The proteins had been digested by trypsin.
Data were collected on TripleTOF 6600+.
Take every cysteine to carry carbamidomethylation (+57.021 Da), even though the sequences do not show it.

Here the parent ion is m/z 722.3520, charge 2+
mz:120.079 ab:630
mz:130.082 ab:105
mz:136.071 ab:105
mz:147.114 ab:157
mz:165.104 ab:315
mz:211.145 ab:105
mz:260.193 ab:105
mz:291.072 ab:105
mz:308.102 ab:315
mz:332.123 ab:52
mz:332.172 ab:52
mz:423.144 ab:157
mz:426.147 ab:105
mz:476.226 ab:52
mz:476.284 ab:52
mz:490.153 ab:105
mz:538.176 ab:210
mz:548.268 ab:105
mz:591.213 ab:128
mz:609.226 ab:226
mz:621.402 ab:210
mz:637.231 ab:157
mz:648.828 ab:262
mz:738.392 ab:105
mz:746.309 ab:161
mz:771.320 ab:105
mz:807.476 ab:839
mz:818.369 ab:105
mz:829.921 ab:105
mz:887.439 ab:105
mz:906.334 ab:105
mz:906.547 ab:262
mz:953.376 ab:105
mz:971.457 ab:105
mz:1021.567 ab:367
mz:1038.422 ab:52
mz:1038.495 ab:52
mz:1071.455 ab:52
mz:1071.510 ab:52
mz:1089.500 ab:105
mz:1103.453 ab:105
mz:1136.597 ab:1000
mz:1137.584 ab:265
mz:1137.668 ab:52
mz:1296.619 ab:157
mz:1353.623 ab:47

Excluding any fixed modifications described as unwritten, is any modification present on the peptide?
Nope.

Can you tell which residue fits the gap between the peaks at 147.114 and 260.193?
The gap equals 113.079 and corresponds to leucine or isoleucine (L/I), which has a residue mass of 113.084.

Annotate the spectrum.
120.079 is imm(F), 147.114 is y1, 260.193 is y2, 308.102 is b2, 621.402 is y5, 637.231 is b5, 648.828 is y10^2+, 807.476 is y6, 906.334 is b7-18, 906.547 is y7, 1021.567 is y8, 1136.597 is y9, 1296.619 is y10

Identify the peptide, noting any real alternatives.
FCDDVWTFIIK
Probability: 0.99

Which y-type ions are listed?
y1, y2, y5, y6, y7, y8, y9 and y10.